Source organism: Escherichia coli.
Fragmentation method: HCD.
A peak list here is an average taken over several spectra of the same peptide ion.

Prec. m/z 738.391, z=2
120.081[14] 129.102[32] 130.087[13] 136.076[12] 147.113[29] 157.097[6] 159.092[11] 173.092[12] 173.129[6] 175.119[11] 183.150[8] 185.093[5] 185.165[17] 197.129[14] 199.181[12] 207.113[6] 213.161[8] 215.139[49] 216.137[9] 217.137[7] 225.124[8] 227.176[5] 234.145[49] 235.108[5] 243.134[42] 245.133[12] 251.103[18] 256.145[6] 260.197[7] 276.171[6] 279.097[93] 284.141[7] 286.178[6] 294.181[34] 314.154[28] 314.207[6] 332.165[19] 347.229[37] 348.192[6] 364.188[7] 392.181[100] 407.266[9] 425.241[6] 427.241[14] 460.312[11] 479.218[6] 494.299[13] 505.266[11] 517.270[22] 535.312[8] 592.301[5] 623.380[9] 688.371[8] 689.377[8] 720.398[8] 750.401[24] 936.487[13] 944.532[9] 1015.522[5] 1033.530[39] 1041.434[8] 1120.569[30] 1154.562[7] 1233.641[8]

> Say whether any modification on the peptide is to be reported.
No modification to report.

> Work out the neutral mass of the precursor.
1474.767 Da [(m/z − 1.00728) × 2].

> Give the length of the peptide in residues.
A total of 13 residues.

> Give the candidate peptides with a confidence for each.
ELISPWSQSTTVK
How sure: 99%

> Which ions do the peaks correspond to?
- y1-H2O, 129.102
- y1-NH3, 130.087
- y1, 147.113
- immonium W, 159.092
- a2, 215.139
- b2-H2O, 225.124
- b2, 243.134
- internal LIS, 314.207
- y3, 347.229
- b4-H2O, 425.241
- y9++, 517.270
- y5, 535.312
- y7, 750.401
- y8, 936.487
- y9-H2O, 1015.522
- y9, 1033.530
- y10, 1120.569
- y11, 1233.641

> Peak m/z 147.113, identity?
What appears at m/z 147.113 is y1, namely the last residue (K), charge 1+.